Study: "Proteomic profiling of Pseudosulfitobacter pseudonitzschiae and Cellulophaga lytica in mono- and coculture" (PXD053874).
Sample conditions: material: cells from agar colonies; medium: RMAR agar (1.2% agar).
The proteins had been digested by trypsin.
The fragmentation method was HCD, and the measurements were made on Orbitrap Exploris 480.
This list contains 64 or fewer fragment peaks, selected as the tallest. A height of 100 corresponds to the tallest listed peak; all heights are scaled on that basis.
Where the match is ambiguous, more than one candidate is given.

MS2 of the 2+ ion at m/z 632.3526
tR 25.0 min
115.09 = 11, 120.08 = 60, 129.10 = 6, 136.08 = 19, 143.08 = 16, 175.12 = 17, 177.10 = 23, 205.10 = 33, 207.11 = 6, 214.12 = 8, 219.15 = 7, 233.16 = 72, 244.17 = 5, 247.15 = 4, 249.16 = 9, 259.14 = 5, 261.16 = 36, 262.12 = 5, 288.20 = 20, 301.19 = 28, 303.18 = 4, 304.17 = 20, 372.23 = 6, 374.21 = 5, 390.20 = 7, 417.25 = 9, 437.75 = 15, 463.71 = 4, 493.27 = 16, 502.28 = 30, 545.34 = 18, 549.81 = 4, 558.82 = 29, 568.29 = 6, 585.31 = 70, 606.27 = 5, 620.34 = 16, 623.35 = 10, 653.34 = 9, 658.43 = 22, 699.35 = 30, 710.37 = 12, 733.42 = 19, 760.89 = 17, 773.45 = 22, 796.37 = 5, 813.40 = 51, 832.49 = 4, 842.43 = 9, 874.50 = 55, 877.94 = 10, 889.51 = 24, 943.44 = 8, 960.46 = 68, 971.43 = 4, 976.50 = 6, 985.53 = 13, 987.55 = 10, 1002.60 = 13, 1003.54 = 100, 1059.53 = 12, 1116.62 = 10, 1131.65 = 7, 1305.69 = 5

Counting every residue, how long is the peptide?
It has 10 residues.

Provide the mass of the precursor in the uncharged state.
1262.691 Da; that is (m/z − 1.00728) times 2.

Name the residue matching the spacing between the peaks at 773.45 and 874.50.
Gap of 101.05 observed, consistent with residue mass 101.05 for threonine (T).

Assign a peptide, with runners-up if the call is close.
FLETDIKEIR, 99%

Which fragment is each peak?
120.08 (F immonium); 175.12 (y1); 233.16 (a2); 261.16 (b2); 288.20 (y2); 390.20 (b3); 417.25 (y3); 437.75 (y7^2); 493.27 (y8-18^2); 502.28 (y8^2); 545.34 (y4); 549.81 (y9-18^2); 558.82 (y9^2); 606.27 (b5); 623.35 (p-18^2); 658.43 (y5); 773.45 (y6); 874.50 (y7); 976.50 (b8); 985.53 (y8-18); 1003.54 (y8); 1116.62 (y9)
Likely also present: GFVFNNPNAQR (2+, m/z 632.32): 205.10 (b2); 303.18 (y2); 304.17 (b3); 374.21 (y3); 585.31 (y5); 699.35 (y6); 813.40 (y7); 960.46 (y8); 1059.53 (y9)